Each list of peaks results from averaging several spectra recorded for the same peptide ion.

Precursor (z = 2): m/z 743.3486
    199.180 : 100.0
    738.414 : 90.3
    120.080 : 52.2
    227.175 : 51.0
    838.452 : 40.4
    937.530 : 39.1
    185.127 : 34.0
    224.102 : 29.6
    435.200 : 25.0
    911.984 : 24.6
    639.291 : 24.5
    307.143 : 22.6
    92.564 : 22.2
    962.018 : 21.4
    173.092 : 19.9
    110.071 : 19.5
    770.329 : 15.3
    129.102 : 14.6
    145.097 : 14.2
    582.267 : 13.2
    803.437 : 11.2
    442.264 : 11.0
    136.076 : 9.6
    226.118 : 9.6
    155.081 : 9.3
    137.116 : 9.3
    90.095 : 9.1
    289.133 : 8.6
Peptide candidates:
  IILCTGDMGFGAC[Carbamidomethyl]K, probability 90%
Chemical formula: C63H104N16O19S3 | Matched intensity: 44% | Source protein: Serine--tRNA ligase (serS, P0A8L1) | Protein positions: 326-339 | Organism: Escherichia coli | Order taken from the database: L3-D7, G11-A12, C13-K14
Annotation:
    199.180 : 100.0 "a2"
    738.414 : 90.3 "n/a"
    120.080 : 52.2 "imm. F"
    227.175 : 51.0 "b2"
    838.452 : 40.4 "n/a"
    937.530 : 39.1 "n/a"
    185.127 : 34.0 "n/a"
    224.102 : 29.6 "n/a"
    435.200 : 25.0 "y4"
    911.984 : 24.6 "n/a"
    639.291 : 24.5 "y6"
    307.143 : 22.6 "y2"
    92.564 : 22.2 "n/a"
    962.018 : 21.4 "n/a"
    173.092 : 19.9 "n/a"
    110.071 : 19.5 "n/a"
    770.329 : 15.3 "y7"
    129.102 : 14.6 "y1-H2O"
    145.097 : 14.2 "n/a"
    582.267 : 13.2 "y5"
    803.437 : 11.2 "n/a"
    442.264 : 11.0 "n/a"
    136.076 : 9.6 "n/a"
    226.118 : 9.6 "n/a"
    155.081 : 9.3 "n/a"
    137.116 : 9.3 "n/a"
    90.095 : 9.1 "n/a"
    289.133 : 8.6 "y2-H2O"

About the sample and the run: Organism of origin: Escherichia coli. Fragmentation technique: HCD.